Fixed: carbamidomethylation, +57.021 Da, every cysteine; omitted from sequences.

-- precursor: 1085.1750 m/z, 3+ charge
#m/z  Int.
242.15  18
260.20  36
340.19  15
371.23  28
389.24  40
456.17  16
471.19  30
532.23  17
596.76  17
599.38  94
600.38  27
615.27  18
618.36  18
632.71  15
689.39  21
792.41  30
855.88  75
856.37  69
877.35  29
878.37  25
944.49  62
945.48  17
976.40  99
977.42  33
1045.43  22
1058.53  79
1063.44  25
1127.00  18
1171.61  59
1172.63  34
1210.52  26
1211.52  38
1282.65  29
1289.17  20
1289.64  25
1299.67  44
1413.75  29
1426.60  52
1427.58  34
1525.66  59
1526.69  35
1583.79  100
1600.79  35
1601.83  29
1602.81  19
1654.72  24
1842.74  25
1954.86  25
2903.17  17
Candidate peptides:
1. HGFESGDFVSFSEVQGMIQLNGCQPIEIK	99%
Mass error: -5.8 ppm | Share of listed intensity explained: 67% | Bond coverage: 16 of 28 | Source protein: Ubiquitin-like modifier-activating enzyme 1 (Uba1, G3IBG3) | Organism: Cricetulus griseus | Precursor neutral mass: 3252.503 Da | Order not shown by the fragments: H1-E4, S5-F8, S12-E13, M17-I18, G22-Q24, P25-I26, I28-K29
Peak assignments:
260.20	y(2)
389.24	y(3)
599.38	y(5)
944.49	y(8)
1058.53	y(9)
1171.61	y(10)
1299.67	y(11)
1600.79	y(14)
471.19	b(4)
877.35	b(8)
976.40	b(9)
1063.44	b(10)
532.23	b(10)(2+)
1210.52	b(11)
1426.60	b(13)
1525.66	b(14)
855.88	b(16)(2+)
1954.86	b(18)
371.23	y(3)-H2O
1282.65	y(11)-NH3
1583.79	y(14)-NH3
792.41	y(14)-NH3(2+)
1045.43	b(10)-H2O
596.76	b(11)-H2O(2+)
340.19	internal PIE
1211.52	b(11) 13C

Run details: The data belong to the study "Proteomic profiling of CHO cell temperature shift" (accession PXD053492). The sample was sourced from Cricetulus griseus. Experimental condition: strain: CHO-K1 (monoclonal antibody producing); material: cells; medium: SFM-II; treatment: 37 °C (no shift). Digestion protease: trypsin. Fragmentation: HCD; instrument: Orbitrap Eclipse.